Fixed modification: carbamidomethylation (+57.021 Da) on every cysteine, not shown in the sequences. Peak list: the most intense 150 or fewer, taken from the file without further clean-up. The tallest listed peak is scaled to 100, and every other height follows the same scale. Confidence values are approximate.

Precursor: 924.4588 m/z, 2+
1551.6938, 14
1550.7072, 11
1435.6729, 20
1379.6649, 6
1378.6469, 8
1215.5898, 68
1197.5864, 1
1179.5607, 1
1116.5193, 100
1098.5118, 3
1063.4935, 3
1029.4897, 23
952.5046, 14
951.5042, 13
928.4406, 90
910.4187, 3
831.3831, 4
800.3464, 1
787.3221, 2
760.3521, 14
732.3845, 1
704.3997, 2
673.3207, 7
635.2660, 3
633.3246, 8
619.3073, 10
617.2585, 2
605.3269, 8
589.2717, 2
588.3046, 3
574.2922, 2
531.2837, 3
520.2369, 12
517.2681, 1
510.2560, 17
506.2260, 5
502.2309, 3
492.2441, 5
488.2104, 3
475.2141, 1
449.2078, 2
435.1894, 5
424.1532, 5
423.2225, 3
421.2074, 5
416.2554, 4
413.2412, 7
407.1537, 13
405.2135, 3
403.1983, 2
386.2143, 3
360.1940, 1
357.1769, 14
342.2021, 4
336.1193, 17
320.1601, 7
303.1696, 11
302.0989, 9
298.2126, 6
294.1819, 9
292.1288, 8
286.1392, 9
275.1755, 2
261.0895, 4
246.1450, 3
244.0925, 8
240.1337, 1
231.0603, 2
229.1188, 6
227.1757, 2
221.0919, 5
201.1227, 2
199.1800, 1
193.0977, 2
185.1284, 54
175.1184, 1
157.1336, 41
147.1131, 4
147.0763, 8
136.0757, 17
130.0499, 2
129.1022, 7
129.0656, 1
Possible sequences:
1. ALLDGYVSTPASYSEFK (99%)
Elemental formula: C85H126N18O28 | Precursor error: +2.2 ppm | Share of listed intensity explained: 76% | Protein match: Proline--tRNA ligase (proS, A0A060HMU1) | Protein positions: 411-427 | Species: Nitrososphaera viennensis | Measured neutral mass: 1846.903 Da
Fragment assignments: 147.1131 (y1) | 294.1819 (y2) | 423.2225 (y3) | 510.2560 (y4) | 673.3207 (y5) | 760.3521 (y6) | 831.3831 (y7) | 928.4406 (y8) | 1029.4897 (y9) | 1116.5193 (y10) | 1215.5898 (y11) | 1378.6469 (y12) | 1435.6729 (y13) | 1550.7072 (y14) | 185.1284 (b2) | 298.2126 (b3) | 413.2412 (b4) | 633.3246 (b6) | 129.1022 (y1-18) | 405.2135 (y3-18) | 492.2441 (y4-18) | 1098.5118 (y10-18) | 1197.5864 (y11-18) | 157.1336 (a2) | 605.3269 (a6) | 193.0977 (int(GY-28)) | 199.1800 (int(LL-28)) | 201.1227 (int(LD-28)) | 221.0919 (int(GY)) | 227.1757 (int(LL)) | 229.1188 (int(LD)) | 286.1392 (int(LDG)) | 320.1601 (int(GYV)) | 336.1193 (int(DGY)) | 342.2021 (int(LLD)) | 357.1769 (int(STPA)) | 435.1894 (int(DGYV)) | 506.2260 (int(PASYS)) | 635.2660 (int(PASYSE)) | 136.0757 (immonium Y)

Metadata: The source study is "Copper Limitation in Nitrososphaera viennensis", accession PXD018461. The specimen is from Nitrososphaera viennensis EN76. The digestion used trypsin. Source instrument: Q Exactive Plus. Multiply charged fragments may be listed at their singly charged m/z, since the data were charge-deconvoluted.